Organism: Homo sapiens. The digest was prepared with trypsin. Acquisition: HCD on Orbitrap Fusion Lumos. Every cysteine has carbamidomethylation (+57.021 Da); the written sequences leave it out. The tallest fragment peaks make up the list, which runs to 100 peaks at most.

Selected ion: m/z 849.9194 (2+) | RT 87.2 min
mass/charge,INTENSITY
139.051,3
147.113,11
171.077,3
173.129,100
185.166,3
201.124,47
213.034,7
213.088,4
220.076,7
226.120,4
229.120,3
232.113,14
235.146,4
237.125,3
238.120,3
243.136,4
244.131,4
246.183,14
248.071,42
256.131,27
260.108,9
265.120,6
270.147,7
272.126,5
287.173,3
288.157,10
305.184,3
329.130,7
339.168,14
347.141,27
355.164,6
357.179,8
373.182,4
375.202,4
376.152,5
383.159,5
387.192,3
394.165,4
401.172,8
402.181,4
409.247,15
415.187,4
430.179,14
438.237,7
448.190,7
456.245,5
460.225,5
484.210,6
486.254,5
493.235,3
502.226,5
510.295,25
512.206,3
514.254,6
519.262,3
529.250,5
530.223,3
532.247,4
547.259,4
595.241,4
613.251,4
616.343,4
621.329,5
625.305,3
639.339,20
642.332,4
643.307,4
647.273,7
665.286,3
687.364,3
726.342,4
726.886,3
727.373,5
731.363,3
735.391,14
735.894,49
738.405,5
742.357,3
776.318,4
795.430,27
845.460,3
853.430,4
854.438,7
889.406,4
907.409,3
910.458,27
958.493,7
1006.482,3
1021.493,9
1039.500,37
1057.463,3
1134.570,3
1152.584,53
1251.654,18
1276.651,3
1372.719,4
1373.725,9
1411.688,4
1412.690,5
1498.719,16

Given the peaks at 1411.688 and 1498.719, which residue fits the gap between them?
With a residue mass of 87.032, serine (S) matches the gap of 87.031.

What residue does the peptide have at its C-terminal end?
Lysine (K)

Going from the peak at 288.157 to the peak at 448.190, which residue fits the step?
Peak-to-peak difference 160.033; matches cysteine (C) with carbamidomethylation, residue mass 160.031.

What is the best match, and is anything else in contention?
TVSCVLEDGVETYVK - confident, 99%

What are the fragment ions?
147.113 y(1)
173.129 a(2)
201.124 b(2)
220.076 internal-SC-28
229.120 internal-VE
232.113 internal-CV-28
237.125 internal-TY-28
243.136 internal-LE
246.183 y(2)
248.071 internal-SC
260.108 internal-CV
265.120 internal-TY
270.147 b(3)-18
272.126 internal-DGV
288.157 b(3)
329.130 internal-VSC-18
347.141 internal-VSC
376.152 internal-ETY-18
387.192 internal-GVET
394.165 internal-ETY
401.172 internal-EDGV
409.247 y(3)
415.187 internal-LEDG
430.179 b(4)-18
448.190 b(4)
460.225 internal-SCVL
493.235 internal-VETY
510.295 y(4)
519.262 a(5)
529.250 b(5)-18
547.259 b(5)
621.329 y(5)-18
639.339 y(5)
642.332 b(6)-18
738.405 y(6)
795.430 y(7)
910.458 y(8)
1021.493 y(9)-18
1039.500 y(9)
1134.570 y(10)-18
1152.584 y(10)
1251.654 y(11)
1411.688 y(12)
1412.690 y(12) M+1
1498.719 y(13)

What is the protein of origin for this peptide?
EMILIN-1 (EMILIN1, Q9Y6C2), residues 67 to 81.

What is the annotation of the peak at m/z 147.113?
Peak at m/z 147.113, assigned y(1): the last residue (K), charge 1+.

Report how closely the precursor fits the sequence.
Calculated m/z: 849.9164; error: +3.6 ppm.

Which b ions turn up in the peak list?
b2, b3, b4 and b5.